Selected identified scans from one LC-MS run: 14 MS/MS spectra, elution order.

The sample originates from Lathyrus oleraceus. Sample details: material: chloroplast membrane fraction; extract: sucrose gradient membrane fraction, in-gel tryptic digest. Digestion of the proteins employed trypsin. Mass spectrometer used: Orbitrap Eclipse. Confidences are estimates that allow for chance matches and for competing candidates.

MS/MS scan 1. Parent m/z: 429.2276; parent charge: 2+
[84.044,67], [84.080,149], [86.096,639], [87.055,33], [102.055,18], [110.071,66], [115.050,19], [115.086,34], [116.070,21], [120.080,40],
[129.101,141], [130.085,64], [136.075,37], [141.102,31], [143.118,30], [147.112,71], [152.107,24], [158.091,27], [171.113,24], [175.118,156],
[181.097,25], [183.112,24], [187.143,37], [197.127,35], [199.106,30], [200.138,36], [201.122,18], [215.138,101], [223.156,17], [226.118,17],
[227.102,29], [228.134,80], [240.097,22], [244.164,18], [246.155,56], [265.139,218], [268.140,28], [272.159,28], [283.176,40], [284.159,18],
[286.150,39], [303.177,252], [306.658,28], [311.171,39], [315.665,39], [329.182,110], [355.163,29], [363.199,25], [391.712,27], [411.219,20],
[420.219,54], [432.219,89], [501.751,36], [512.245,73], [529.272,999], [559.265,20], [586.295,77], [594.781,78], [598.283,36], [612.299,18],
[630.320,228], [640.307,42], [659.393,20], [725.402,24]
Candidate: GGLTPEQR
How sure: almost certain, 99%
Peak annotations: 529.27 [y4+]; 86.10 [immonium L/I]; 303.18 [y2+]; 630.32 [y5+]; 265.14 [y4++]; 175.12 [y1+]; 329.18 [b4+]; 215.14 [internal LT]; 432.22 [y3+]; 228.13 [b3+]; 512.25 [y4-NH3+]; 84.04 [immonium E-H2O]; 420.22 [prec-H2O++]; 311.17 [b4-H2O+]; 315.67 [y5++]; 286.15 [y2-NH3+]; 187.14 [internal LT-CO]; 200.14 [a3+]; 197.13 [internal LT-H2O]; 87.06 [a2+]; 199.11 [internal TP]; 143.12 [internal GL-CO]; 355.16 [internal PEQ]; 227.10 [internal PE]; 272.16 [internal GLT]; 306.66 [y5-H2O++]; 158.09 [y1-NH3+]; 391.71 [y7-H2O++]; 363.20 [y6-H2O++]; 181.10 [internal TP-H2O]; 171.11 [internal GL]; 115.05 [b2+]; 102.06 [immonium E]

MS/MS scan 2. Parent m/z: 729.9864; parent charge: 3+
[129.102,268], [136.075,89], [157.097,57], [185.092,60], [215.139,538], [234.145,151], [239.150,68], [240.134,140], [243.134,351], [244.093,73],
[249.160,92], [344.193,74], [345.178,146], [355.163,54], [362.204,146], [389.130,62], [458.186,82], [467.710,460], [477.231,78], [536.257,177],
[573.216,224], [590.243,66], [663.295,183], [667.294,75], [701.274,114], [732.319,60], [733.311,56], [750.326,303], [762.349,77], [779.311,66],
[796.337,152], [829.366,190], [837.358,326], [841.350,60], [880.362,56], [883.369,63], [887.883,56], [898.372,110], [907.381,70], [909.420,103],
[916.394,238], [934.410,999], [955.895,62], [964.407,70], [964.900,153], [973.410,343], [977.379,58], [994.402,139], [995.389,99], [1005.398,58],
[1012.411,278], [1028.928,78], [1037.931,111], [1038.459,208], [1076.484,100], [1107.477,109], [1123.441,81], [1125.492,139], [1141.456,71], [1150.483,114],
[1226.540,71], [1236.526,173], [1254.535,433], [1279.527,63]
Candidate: LENGPNHFESEPSSGEDQKS
How sure: almost certain, 99%
Peak annotations: 934.41 [y9+]; 215.14 [a2+]; 467.71 [y9++]; 1254.54 [b11+]; 243.13 [b2+]; 973.41 [y18++]; 837.36 [y8+]; 750.33 [y7+]; 916.39 [y17++]; 573.22 [internal PSSGED]; 1038.46 [b9+]; 663.30 [y6+]; 1236.53 [b11-H2O+]; 964.90 [y18-NH3++]; 234.15 [y2+]; 345.18 [y3-NH3+]; 362.20 [y3+]; 1125.49 [b10+]; 1150.48 [y11+]; 1037.93 [y19++]; 1107.48 [b10-H2O+]; 909.42 [b8+]; 458.19 [internal PSSGE]; 477.23 [y4+]; 1028.93 [y19-H2O++]; 762.35 [b7+]; 667.29 [b12-H2O++]; 344.19 [y3-H2O+]; 244.09 [internal EN]; 1226.54 [a11+]; 907.38 [y17-H2O++]; 964.41 [y18-H2O++]; 1279.53 [y12+]; 389.13 [internal SGED]; 732.32 [y7-H2O+]; 185.09 [internal PS]; 157.10 [internal PS-CO]; 887.88 [y16++]

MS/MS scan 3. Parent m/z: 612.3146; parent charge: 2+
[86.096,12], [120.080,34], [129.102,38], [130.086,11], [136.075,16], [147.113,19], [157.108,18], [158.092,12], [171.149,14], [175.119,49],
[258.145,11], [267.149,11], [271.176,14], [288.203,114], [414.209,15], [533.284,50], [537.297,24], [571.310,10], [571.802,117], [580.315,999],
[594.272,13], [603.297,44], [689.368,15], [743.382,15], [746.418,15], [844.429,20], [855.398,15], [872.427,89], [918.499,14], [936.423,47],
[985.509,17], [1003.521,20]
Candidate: RQEFM[Oxidation]VELR
How sure: highly likely, 90%
Peak annotations: 580.32 [prec-CH4SO++]; 288.20 [y2+]; 872.43 [b7-CH4SO+]; 175.12 [y1+]; 936.42 [b7+]; 603.30 [prec-H2O++]; 120.08 [immonium F]; 1003.52 [y8-CH4SO+]; 157.11 [y1-H2O+]; 985.51 [b8-CH4SO+]; 414.21 [b3+]; 746.42 [y6-CH4SO+]; 743.38 [b6-CH4SO+]; 271.18 [y2-NH3+]; 86.10 [immonium L/I]; 158.09 [y1-NH3+]

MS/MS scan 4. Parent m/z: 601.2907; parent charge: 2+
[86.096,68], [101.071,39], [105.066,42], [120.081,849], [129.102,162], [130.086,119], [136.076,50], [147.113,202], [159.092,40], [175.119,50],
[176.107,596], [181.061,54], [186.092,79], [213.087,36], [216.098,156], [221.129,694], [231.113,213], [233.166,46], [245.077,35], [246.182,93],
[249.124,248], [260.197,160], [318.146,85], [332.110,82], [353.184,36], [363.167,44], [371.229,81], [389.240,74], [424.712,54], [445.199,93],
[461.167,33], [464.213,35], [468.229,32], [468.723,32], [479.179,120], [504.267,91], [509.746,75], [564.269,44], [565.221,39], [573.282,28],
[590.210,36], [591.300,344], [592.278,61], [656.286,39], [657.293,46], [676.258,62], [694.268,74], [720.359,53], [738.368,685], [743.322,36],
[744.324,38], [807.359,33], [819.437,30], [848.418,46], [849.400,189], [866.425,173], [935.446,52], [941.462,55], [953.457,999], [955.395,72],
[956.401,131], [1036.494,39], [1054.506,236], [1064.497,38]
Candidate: FTSQFSDEIK
How sure: almost certain, 99%
Peak annotations: 953.46 [y8+]; 120.08 [immonium F]; 221.13 [a2+]; 738.37 [y6+]; 591.30 [y5+]; 249.12 [b2+]; 1054.51 [y9+]; 231.11 [b2-H2O+]; 147.11 [y1+]; 849.40 [y7-NH3+]; 866.43 [y7+]; 129.10 [y1-H2O+]; 260.20 [y2+]; 216.10 [internal SQ]; 479.18 [internal FSDE]; 130.09 [y1-NH3+]; 504.27 [y4+]; 318.15 [b3-H2O+]; 332.11 [internal SDE]; 371.23 [y3-H2O+]; 389.24 [y3+]; 86.10 [immonium L/I]; 424.71 [y7-H2O++]; 720.36 [y6-H2O+]; 935.45 [y8-H2O+]; 848.42 [y7-H2O+]; 363.17 [internal SQF]; 101.07 [immonium Q]; 1036.49 [y9-H2O+]; 245.08 [internal DE]; 464.21 [b4+]; 468.23 [y8-H2O++]; 468.72 [y8-NH3++]

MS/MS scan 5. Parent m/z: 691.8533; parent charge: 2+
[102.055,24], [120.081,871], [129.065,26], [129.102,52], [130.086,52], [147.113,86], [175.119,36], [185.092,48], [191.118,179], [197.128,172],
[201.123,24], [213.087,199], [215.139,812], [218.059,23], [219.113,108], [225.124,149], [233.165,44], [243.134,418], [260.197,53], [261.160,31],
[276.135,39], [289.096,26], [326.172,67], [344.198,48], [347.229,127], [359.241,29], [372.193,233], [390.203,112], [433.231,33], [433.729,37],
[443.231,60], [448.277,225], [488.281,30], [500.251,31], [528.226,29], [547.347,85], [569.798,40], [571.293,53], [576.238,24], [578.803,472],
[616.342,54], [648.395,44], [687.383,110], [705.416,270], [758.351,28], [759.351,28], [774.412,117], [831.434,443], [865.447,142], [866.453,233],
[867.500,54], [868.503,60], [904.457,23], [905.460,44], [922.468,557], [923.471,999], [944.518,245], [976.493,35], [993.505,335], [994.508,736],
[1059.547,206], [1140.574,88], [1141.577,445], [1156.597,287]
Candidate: ELFAGC[Carbamidomethyl]GTVTSIK
How sure: almost certain, 99%
Peak annotations: 120.08 [immonium F]; 215.14 [a2+]; 922.47 [y9+]; 243.13 [b2+]; 993.51 [y10+]; 705.42 [y7+]; 372.19 [b3-H2O+]; 448.28 [y4+]; 191.12 [internal FA-CO]; 225.12 [b2-H2O+]; 865.45 [y8+]; 347.23 [y3+]; 390.20 [b3+]; 219.11 [internal FA]; 1140.57 [y11+]; 147.11 [y1+]; 547.35 [y5+]; 443.23 [b4-H2O+]; 260.20 [y2+]; 130.09 [y1-NH3+]; 129.10 [y1-H2O+]; 648.40 [y6+]; 233.17 [internal LF-CO]; 276.14 [internal FAG]; 433.73 [y8++ 13C]; 433.23 [y8++]; 261.16 [internal LF]; 500.25 [b5-H2O+]; 289.10 [internal AGC[Carbamidomethyl]]; 201.12 [internal TV]; 102.06 [a1+]; 218.06 [internal GC[Carbamidomethyl]]; 904.46 [y9-H2O+]
Probable second peptide in the scan: AGVPDLGSAQELAR (2+), giving 129.07 [b2+]; 175.12 [y1+]; 359.24 [y3+]; 488.28 [y4+]; 616.34 [y5+]; 687.38 [y6+]; 774.41 [y7+]; 831.43 [y8+]; 944.52 [y9+]; 1059.55 [y10+]; 1156.60 [y11+]

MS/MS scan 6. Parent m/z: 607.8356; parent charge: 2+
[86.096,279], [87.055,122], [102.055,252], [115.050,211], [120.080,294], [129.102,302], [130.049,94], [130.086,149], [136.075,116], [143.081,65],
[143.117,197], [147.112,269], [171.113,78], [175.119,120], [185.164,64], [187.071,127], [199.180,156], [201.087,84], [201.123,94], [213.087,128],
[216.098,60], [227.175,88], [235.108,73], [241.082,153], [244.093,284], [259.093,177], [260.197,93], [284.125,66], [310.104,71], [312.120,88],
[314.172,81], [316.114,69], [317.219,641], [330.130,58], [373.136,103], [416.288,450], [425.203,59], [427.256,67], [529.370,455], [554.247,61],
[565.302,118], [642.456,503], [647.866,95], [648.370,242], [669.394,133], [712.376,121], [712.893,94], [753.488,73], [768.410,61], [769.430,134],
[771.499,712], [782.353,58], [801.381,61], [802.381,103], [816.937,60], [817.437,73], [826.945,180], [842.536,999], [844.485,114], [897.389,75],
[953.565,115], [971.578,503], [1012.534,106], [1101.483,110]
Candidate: GGEEAELLVGLK
How sure: almost certain, 99%
Peak annotations: 842.54 [y8+]; 771.50 [y7+]; 317.22 [y3+]; 642.46 [y6+]; 971.58 [y9+]; 529.37 [y5+]; 416.29 [y4+]; 129.10 [y1-H2O+]; 244.09 [b3+]; 86.10 [immonium L/I]; 147.11 [y1+]; 102.06 [immonium E]; 115.05 [b2+]; 143.12 [internal GL-CO]; 259.09 [internal EE]; 199.18 [internal LL-CO]; 241.08 [internal EE-H2O]; 130.09 [y1-NH3+]; 187.07 [internal GE]; 87.06 [a2+]; 953.57 [y9-H2O+]; 373.14 [b4+]; 260.20 [y2+]; 312.12 [internal EEA-H2O]; 227.18 [internal LL]; 201.09 [internal EA]; 314.17 [internal AEL]; 171.11 [internal GL]; 753.49 [y7-H2O+]; 316.11 [internal GEE]; 427.26 [internal AELL]; 216.10 [a3+]; 330.13 [internal EEA]

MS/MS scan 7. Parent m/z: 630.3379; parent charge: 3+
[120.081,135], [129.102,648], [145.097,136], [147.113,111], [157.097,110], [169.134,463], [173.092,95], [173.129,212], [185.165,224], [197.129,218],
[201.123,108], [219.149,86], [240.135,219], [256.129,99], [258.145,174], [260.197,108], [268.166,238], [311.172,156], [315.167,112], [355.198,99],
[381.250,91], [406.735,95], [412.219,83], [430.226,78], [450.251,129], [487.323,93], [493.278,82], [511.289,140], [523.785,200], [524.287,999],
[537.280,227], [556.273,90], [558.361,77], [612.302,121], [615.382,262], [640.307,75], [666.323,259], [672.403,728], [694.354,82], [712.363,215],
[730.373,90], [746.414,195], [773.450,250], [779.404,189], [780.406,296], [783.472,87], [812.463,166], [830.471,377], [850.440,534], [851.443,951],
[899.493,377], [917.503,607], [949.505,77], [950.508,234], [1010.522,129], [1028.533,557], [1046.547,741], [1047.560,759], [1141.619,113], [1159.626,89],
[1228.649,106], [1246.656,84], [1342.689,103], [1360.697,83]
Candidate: GVTATVNSIESGTGGANLLK
How sure: almost certain, 99%
Peak annotations: 1046.55 [y11+]; 672.40 [y7+]; 129.10 [a2+]; 917.50 [y10+]; 1028.53 [y11-H2O+]; 830.47 [y9+]; 899.49 [y10-H2O+]; 615.38 [y6+]; 773.45 [y8+]; 240.14 [b3-H2O+]; 712.36 [b8-H2O+]; 173.13 [internal VT-CO]; 258.15 [b3+]; 812.46 [y9-H2O+]; 311.17 [b4-H2O+]; 511.29 [b6-H2O+]; 145.10 [internal TA-CO]; 450.25 [y10-H2O++]; 1141.62 [y12-H2O+]; 315.17 [internal TVN]; 147.11 [y1+]; 157.10 [b2+]; 201.12 [internal VT]; 260.20 [y2+]; 1228.65 [y13-H2O+]; 1342.69 [y14-H2O+]; 173.09 [internal TA]; 406.74 [y9-H2O++]; 487.32 [y4+]; 730.37 [b8+]; 1159.63 [y12+]; 1246.66 [y13+]; 412.22 [b5-H2O+]; 1360.70 [y14+]; 430.23 [b5+]; 558.36 [y5+]
Probable second peptide in the scan: LVPVALEGSAFR (2+), giving 537.28 [y5+]; 666.32 [y6+]; 779.40 [y7+]; 850.44 [y8+]; 949.51 [y9+]

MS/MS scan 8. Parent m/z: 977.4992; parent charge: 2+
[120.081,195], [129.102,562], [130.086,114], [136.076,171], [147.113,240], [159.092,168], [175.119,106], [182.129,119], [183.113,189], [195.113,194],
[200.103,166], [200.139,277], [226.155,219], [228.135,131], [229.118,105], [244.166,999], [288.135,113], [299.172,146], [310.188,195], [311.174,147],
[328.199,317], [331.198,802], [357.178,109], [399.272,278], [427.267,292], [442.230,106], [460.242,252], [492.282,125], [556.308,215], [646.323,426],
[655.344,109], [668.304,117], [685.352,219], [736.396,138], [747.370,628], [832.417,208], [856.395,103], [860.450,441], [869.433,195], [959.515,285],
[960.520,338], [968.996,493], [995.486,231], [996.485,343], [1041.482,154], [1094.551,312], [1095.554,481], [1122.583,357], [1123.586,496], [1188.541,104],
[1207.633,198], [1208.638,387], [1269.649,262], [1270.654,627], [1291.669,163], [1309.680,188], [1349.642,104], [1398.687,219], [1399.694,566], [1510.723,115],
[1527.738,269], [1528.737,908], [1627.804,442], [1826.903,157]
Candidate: KAQVEEFYVITWESPK
How sure: almost certain, 99%
Peak annotations: 244.17 [y2+]; 331.20 [y3+]; 747.37 [y6+]; 129.10 [y1-H2O+]; 1123.59 [y9+ 13C]; 969.00 [prec-NH3++]; 860.45 [y7+]; 646.32 [y5+]; 1122.58 [y9+]; 960.52 [y8+ 13C]; 328.20 [b3+]; 1094.55 [b9+]; 427.27 [b4+]; 959.52 [y8+]; 399.27 [a4+]; 200.14 [b2+]; 1527.74 [y12+]; 1269.65 [y10+]; 460.24 [y4+]; 147.11 [y1+]; 995.49 [b8+]; 685.35 [b6+]; 1398.69 [y11+]; 226.16 [y2-H2O+]; 556.31 [b5+]; 832.42 [b7+]; 1207.63 [b10+]; 869.43 [y14-NH3++]; 310.19 [b3-H2O+]; 120.08 [immonium F]; 183.11 [b2-NH3+]; 136.08 [immonium Y]; 159.09 [immonium W]; 200.10 [internal AQ]; 1291.67 [b11-NH3+]; 311.17 [b3-NH3+]; 299.17 [internal AQV]; 228.14 [internal QV]; 182.13 [b2-H2O+]; 1510.72 [y12-NH3+]; 130.09 [y1-NH3+]; 288.14 [internal TW]; 357.18 [internal QVE]; 442.23 [y4-H2O+]; 229.12 [internal VE]

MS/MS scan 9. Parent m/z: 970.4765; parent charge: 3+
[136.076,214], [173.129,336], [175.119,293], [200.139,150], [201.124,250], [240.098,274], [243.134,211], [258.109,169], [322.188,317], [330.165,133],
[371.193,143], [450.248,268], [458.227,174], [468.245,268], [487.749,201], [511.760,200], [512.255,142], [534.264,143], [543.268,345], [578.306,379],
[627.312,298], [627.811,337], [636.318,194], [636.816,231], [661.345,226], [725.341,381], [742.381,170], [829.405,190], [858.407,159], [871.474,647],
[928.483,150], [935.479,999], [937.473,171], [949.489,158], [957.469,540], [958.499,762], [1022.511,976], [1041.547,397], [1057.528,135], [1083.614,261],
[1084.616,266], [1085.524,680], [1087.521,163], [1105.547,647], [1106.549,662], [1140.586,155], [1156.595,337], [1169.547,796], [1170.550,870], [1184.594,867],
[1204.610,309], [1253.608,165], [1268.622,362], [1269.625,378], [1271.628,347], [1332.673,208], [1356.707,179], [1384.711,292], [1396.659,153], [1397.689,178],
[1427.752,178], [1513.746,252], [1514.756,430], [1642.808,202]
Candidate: LDLRDESQQVSLEQVM[Oxidation]SPIM[Oxidation]QQFR
How sure: almost certain, 99%
Peak annotations: 935.48 [y7+]; 1022.51 [y8+]; 1170.55 [y9+ 13C]; 1184.59 [b10+]; 1169.55 [y9+]; 1085.52 [b9+]; 1106.55 [y9-CH4SO+ 13C]; 1105.55 [y9-CH4SO+]; 957.47 [b8+]; 1514.76 [b13+ 13C]; 725.34 [y5+]; 578.31 [y4+]; 1269.63 [y10+ 13C]; 1268.62 [y10+]; 1271.63 [b11+]; 543.27 [b9++]; 627.81 [b11-NH3++]; 1156.60 [a10+]; 322.19 [y2+]; 1204.61 [y10-CH4SO+]; 627.31 [b11-H2O++]; 175.12 [y1+]; 1384.71 [b12+]; 240.10 [internal EQ-H2O]; 450.25 [y3+]; 468.25 [y7++]; 1513.75 [b13+]; 201.12 [a2+]; 636.82 [b11++ 13C]; 661.35 [y5-CH4SO+]; 243.13 [internal LE]; 1332.67 [y11-CH4SO+]; 511.76 [y8++]; 636.32 [b11++]; 829.41 [b7+]; 1356.71 [a12+]; 458.23 [internal SLEQ]; 742.38 [b6+]; 258.11 [internal EQ]; 1253.61 [b11-H2O+]; 1396.66 [y11+]; 534.26 [b9-H2O++]; 371.19 [internal LEQ]; 1057.53 [a9+]; 330.17 [internal SLE]

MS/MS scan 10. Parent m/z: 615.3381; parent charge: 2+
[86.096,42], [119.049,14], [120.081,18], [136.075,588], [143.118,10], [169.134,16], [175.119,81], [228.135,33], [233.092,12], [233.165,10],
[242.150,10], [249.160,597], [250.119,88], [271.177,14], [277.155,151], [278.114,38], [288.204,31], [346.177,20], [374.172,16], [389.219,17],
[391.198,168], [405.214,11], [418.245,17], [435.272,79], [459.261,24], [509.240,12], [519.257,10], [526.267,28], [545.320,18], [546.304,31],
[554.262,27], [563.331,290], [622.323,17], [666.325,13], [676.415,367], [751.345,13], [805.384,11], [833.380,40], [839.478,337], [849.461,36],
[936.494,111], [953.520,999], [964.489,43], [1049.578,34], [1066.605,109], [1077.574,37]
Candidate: YLNYIQFIR
How sure: almost certain, 99%
Peak annotations: 953.52 [y7+]; 249.16 [a2+]; 136.08 [immonium Y]; 676.42 [y5+]; 839.48 [y6+]; 563.33 [y4+]; 391.20 [b3+]; 277.16 [b2+]; 936.49 [y7-NH3+]; 1066.61 [y8+]; 250.12 [internal NY-CO]; 175.12 [y1+]; 435.27 [y3+]; 86.10 [immonium L/I]; 278.11 [internal NY]; 1049.58 [y8-NH3+]; 228.14 [internal LN]; 546.30 [y4-NH3+]; 288.20 [y2+]; 526.27 [a4+]; 554.26 [b4+]; 120.08 [immonium F]; 545.32 [y4-H2O+]; 418.25 [y3-NH3+]; 389.22 [internal IQF]; 374.17 [b3-NH3+]; 271.18 [y2-NH3+]; 405.21 [internal YIQ]; 242.15 [internal IQ]; 519.26 [internal NYIQ]

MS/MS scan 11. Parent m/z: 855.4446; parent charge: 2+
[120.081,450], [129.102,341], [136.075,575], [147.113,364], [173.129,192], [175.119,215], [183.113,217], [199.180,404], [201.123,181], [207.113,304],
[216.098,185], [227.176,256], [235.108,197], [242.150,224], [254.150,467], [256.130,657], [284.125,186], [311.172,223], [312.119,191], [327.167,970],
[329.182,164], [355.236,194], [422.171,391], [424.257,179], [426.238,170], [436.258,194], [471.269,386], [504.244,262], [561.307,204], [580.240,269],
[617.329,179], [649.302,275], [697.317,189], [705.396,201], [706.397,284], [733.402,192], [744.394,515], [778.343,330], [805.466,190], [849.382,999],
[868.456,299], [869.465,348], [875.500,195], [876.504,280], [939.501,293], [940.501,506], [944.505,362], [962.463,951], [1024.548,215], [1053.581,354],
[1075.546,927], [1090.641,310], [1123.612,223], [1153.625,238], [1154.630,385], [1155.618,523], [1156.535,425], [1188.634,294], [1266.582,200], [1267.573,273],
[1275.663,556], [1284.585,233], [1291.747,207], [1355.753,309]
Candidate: LSAYSILLAENIC[Carbamidomethyl]DK
How sure: almost certain, 99%
Peak annotations: 849.38 [y7+]; 962.46 [y8+]; 1075.55 [y9+]; 136.08 [immonium Y]; 1275.66 [y11+]; 254.15 [b3-H2O+]; 422.17 [y3+]; 147.11 [y1+]; 129.10 [y1-H2O+]; 778.34 [y6+]; 1188.63 [y10+]; 649.30 [y5+]; 504.24 [b5-H2O+]; 183.11 [b2-H2O+]; 173.13 [a2+]; 201.12 [b2+]; 617.33 [b6-H2O+]
Probable second peptide in the scan: ILQSLTLAYGQM[Oxidation]ILK (2+), giving 227.18 [b2+]; 355.24 [b3+]; 705.40 [y6+]; 868.46 [y7+]; 939.50 [y8+]; 1153.63 [y10+]

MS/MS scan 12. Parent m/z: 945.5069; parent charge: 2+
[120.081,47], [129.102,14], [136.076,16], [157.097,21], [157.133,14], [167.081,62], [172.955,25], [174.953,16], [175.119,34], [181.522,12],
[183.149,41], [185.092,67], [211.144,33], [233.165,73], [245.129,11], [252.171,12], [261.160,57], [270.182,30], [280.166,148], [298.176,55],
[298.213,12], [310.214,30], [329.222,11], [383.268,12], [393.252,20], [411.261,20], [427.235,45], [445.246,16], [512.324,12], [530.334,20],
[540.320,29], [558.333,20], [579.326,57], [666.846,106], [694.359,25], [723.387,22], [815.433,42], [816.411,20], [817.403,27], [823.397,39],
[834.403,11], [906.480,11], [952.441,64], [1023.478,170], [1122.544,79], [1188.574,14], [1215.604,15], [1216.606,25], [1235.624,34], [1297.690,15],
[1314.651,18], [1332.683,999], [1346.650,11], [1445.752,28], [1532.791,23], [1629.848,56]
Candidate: LFPSIPLVAEEDSAFVR
How sure: almost certain, 99%
Peak annotations: 1332.68 [y12+]; 1023.48 [y9+]; 280.17 [internal PSI-H2O]; 666.85 [y12++]; 1122.54 [y10+]; 233.17 [a2+]; 185.09 [internal PS]; 952.44 [y8+]; 167.08 [internal PS-H2O]; 261.16 [b2+]; 579.33 [y5+]; 1629.85 [y15+]; 298.18 [internal PSI]; 120.08 [immonium F]; 427.24 [b4-H2O+]; 815.43 [y15++]; 183.15 [internal IP-CO]; 823.40 [y7+]; 175.12 [y1+]; 1235.62 [y11+]; 211.14 [internal IP]; 310.21 [internal PLV]; 540.32 [b5-H2O+]; 1445.75 [y13+]; 694.36 [y6+]; 1532.79 [y14+]; 723.39 [y13++]; 157.10 [internal PS-CO]; 411.26 [internal SIPL]; 530.33 [a5+]; 558.33 [b5+]; 445.25 [b4+]; 245.13 [internal FP]

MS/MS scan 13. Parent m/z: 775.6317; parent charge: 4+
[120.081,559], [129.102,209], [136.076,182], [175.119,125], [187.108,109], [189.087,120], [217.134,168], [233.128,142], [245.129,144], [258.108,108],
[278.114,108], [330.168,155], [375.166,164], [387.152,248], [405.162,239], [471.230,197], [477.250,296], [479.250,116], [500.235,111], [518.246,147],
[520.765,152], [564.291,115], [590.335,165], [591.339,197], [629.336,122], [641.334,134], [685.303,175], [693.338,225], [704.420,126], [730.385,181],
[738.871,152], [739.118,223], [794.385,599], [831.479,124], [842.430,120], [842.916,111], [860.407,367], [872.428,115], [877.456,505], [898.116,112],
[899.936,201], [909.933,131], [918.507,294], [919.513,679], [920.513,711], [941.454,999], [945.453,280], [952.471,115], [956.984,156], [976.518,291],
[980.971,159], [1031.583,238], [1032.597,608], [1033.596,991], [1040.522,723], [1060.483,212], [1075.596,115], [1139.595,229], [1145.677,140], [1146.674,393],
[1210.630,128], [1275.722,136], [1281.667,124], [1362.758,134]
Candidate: FPYNYFLDKLDSSEVAAVVFTENM[Oxidation]KR
How sure: almost certain, 99%
Peak annotations: 941.45 [y7+]; 1040.52 [y8+]; 794.39 [y6+]; 120.08 [immonium F]; 877.46 [y7-CH4SO+]; 860.41 [b14++]; 976.52 [y8-CH4SO+]; 945.45 [b7+]; 1139.60 [y9+]; 693.34 [y5+]; 739.12 [y25++++ 13C]; 1060.48 [b8+]; 899.94 [y16++]; 471.23 [y7++]; 136.08 [immonium Y]; 730.39 [y6-CH4SO+]; 685.30 [b5+]; 217.13 [a2+]; 375.17 [internal PYN]; 980.97 [b17++]; 520.77 [y8++]; 738.87 [y25++++]; 245.13 [b2+]; 641.33 [y11++]; 909.93 [b15++]; 1210.63 [y10+]; 175.12 [y1+]; 1281.67 [y11+]; 629.34 [y5-CH4SO+]; 842.43 [y15++]; 1075.60 [y9-CH4SO+]; 564.29 [y4+]; 952.47 [y24+++]; 898.12 [y23+++]; 278.11 [internal YN]
Probable second peptide in the scan: STSEILSQILGC[Carbamidomethyl]LK (2+), giving 189.09 [b2+]; 405.16 [b4+]; 477.25 [y4+]; 518.25 [b5+]; 590.34 [y5+]; 831.48 [y7+]; 918.51 [y8+]

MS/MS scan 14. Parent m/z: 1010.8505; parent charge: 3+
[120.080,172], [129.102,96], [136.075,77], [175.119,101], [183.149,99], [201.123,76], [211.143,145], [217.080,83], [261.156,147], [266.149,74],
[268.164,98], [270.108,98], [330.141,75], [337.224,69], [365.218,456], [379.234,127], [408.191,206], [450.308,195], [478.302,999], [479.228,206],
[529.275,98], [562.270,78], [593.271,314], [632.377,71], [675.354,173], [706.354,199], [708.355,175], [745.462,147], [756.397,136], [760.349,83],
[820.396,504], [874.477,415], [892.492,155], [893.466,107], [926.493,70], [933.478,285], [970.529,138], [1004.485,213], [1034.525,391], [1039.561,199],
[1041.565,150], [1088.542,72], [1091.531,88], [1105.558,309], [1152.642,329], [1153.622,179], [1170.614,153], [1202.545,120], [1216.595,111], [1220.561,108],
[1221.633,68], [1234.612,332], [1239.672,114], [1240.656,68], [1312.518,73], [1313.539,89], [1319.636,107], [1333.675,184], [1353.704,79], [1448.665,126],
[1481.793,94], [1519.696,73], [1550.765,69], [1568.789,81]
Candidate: IPPAVPGIM[Oxidation]FLSGGQSEVEATLNLNAM[Oxidation]NK
How sure: almost certain, 99%
Peak annotations: 478.30 [b5+]; 820.40 [y7+]; 365.22 [internal PPAV]; 874.48 [b9-H2O+]; 1034.53 [y9+]; 1234.61 [y11+]; 1152.64 [b11+]; 593.27 [y5+]; 1105.56 [y10+]; 933.48 [y8+]; 479.23 [y4+]; 408.19 [y3+]; 1039.56 [b10+]; 706.35 [y6+]; 450.31 [a5+]; 1333.68 [y12+]; 675.35 [internal PGIM[Oxidation]FL]; 120.08 [immonium F]; 892.49 [b9+]; 1170.61 [y11-CH4SO+]; 1041.57 [y10-CH4SO+]; 261.16 [y2+]; 745.46 [b8+]; 211.14 [b2+]; 970.53 [y9-CH4SO+]; 756.40 [y7-CH4SO+]; 379.23 [b4+]; 1239.67 [b12+]; 1216.60 [y11-H2O+]; 183.15 [a2+]; 529.28 [y5-CH4SO+]; 268.16 [internal PAV]; 129.10 [y1-H2O+]; 1481.79 [b15+]; 217.08 [internal SE]; 1568.79 [b16+]; 1353.70 [b14+]; 562.27 [internal PGIM[Oxidation]F]; 201.12 [internal LS]; 330.14 [internal SGGQ]; 266.15 [internal PPA]; 1088.54 [y10-NH3+]; 632.38 [b7+]